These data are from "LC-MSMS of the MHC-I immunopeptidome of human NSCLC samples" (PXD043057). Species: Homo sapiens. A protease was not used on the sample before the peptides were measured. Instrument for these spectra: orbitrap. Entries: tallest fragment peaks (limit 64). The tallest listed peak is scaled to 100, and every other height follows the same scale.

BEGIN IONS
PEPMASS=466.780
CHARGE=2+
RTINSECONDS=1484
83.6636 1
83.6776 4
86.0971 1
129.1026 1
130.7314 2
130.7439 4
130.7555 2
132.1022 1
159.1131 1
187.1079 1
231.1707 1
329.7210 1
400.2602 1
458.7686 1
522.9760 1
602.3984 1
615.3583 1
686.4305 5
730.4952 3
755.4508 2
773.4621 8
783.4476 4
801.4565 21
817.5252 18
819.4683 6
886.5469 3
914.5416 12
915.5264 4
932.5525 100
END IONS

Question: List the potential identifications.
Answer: DSKRKSVL, 0.99

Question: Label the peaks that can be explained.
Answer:
mz,ion
86.0971,imm. L/I
132.1022,y1
231.1707,y2
400.2602,y7-H2O^2+
602.3984,y5
615.3583,b5
730.4952,y6
773.4621,a7
783.4476,b7-H2O
801.4565,b7
817.5252,y7
932.5525,parent

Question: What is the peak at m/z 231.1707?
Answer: Ion: y2. m/z: 231.1707. Corresponds to the last 2 residues (VL), charge 1+.

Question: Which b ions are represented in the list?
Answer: b5 and b7.

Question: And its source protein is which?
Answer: Collagen alpha-3(VI) chain (COL6A3, P12111), residues 2462 to 2469.